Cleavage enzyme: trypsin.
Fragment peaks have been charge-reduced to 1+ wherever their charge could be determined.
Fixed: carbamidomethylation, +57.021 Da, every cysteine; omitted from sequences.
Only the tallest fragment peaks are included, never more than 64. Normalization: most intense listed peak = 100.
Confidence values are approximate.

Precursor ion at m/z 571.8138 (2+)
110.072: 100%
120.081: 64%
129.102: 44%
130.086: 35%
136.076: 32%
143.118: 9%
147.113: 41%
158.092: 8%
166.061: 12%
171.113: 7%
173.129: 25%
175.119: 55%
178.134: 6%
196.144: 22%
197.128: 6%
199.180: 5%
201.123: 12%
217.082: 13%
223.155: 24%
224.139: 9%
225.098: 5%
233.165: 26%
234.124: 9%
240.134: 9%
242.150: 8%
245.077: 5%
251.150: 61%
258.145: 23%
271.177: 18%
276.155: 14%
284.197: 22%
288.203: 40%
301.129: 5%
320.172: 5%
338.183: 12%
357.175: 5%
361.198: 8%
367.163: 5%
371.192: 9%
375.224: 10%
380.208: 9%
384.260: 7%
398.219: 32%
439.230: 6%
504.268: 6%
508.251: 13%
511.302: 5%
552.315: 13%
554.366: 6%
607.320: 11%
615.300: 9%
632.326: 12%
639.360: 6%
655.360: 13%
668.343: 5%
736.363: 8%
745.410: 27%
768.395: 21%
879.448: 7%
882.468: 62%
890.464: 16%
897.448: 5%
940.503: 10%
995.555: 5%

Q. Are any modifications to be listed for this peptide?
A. Negative.

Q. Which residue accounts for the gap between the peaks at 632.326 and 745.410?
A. The two peaks differ by 113.084; this matches leucine or isoleucine (L/I), residue mass 113.084.

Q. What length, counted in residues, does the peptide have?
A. Its length is 9 residues.

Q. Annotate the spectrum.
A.
147.113 → y_1
276.155 → y_2
375.224 → y_3
504.268 → y_4
632.326 → y_5
745.410 → y_6
882.468 → y_7
995.555 → y_8
398.219 → b_3
511.302 → b_4
639.360 → b_5
768.395 → b_6
129.102 → y_1-H2O
130.086 → y_1-NH3
258.145 → y_2-H2O
615.300 → y_5-NH3
380.208 → b_3-H2O
233.165 → a_2
223.155 → int LH-CO
242.150 → int LQ
251.150 → int LH
357.175 → int QEV
371.192 → int LQE
508.251 → int HLQE
110.072 → Imm-H
120.081 → Imm-F

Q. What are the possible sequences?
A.
#1 FLHLQEVEK, 99%

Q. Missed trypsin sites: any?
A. Count: 0.